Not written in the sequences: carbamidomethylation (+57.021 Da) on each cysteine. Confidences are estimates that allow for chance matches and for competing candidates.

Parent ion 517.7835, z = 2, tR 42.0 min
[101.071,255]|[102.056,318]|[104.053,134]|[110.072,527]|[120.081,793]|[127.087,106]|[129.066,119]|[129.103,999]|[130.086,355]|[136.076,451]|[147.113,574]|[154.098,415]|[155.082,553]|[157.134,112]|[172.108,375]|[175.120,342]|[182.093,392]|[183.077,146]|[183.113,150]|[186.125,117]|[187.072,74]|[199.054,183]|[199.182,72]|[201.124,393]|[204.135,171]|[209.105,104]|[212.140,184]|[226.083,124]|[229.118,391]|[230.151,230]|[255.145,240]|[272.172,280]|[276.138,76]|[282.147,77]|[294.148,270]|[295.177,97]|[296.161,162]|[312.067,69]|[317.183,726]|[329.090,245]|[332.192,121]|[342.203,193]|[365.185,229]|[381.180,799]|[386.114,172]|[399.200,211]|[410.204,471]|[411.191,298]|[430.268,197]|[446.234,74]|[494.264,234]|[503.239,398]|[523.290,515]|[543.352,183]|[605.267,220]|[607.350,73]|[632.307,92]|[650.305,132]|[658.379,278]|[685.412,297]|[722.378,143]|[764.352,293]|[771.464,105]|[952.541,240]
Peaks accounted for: y1+ +K at 147.113, y2+ +M[+15.9949] at 294.148, y3+ +S at 381.180, y4+ +I at 494.264, y5+ +L at 607.350, y6+ +D at 722.378, y1-H2O+ at 129.103, y1-NH3+ at 130.086, y2-CH4SO+ at 230.151, y2-H2O+ at 276.138, y3-CH4SO+ at 317.183, y4-CH4SO+ at 430.268, y5-CH4SO+ at 543.352, y6-CH4SO+ at 658.379, y7-CH4SO+ at 771.464, b2-H2O+ at 182.093, b2-NH3+ at 183.077, b3-H2O+ at 295.177, b3-NH3+ at 296.161, b4-H2O+ at 410.204, b4-NH3+ at 411.191, b5-H2O+ at 523.290, a1+ at 101.071, a2+ at 172.108, internal LDL at 342.203, immonium M at 104.053
Interpretation: QALDLISM[+15.9949]K - confident, 99%
Modifications: oxidation on M8; Molecular formula: C44H79N11O15S; Monoisotopic mass: 1033.5478 Da; Precursor mass error: +4.5 ppm; Bonds covered: 6 of 8; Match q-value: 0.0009; Protein: Pyrophosphate--fructose 6-phosphate 1-phosphotransferase (pfp, A0A0B7GS32); Residues: 23-31; Order not shown by the fragments: Q1-L3

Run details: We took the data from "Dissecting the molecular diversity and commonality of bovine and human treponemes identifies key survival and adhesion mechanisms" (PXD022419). Proteins were digested with trypsin. Tandem mass spectra were obtained on Q Exactive.